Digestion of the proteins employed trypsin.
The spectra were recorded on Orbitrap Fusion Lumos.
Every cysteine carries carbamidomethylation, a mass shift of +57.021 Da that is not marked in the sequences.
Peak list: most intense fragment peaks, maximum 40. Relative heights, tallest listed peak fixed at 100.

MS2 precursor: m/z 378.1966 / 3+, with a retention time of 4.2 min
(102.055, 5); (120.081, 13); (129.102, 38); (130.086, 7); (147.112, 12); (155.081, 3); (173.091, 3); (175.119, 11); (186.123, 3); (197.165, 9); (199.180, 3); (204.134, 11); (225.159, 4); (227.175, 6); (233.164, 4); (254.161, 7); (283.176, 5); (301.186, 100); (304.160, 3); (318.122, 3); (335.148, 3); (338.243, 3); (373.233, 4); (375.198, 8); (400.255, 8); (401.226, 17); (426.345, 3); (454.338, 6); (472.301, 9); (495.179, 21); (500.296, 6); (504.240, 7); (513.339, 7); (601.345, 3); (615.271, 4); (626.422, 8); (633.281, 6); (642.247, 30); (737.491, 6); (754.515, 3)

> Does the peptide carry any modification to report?
No modification to report.

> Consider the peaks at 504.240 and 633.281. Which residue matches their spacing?
The peaks are 129.041 apart, matching glutamate (E) with residue mass 129.043.

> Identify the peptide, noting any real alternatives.
RPFVEEAER (0.99)

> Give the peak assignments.
401.226 is b3 | 120.081 is immonium F | 175.119 is y1 | 472.301 is a4 | 375.198 is y3 | 504.240 is y4 | 254.161 is b2 | 500.296 is b4 | 633.281 is y5 | 102.055 is immonium E | 615.271 is y5-H2O | 373.233 is a3 | 304.160 is y2

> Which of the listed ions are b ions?
b2, b3 and b4.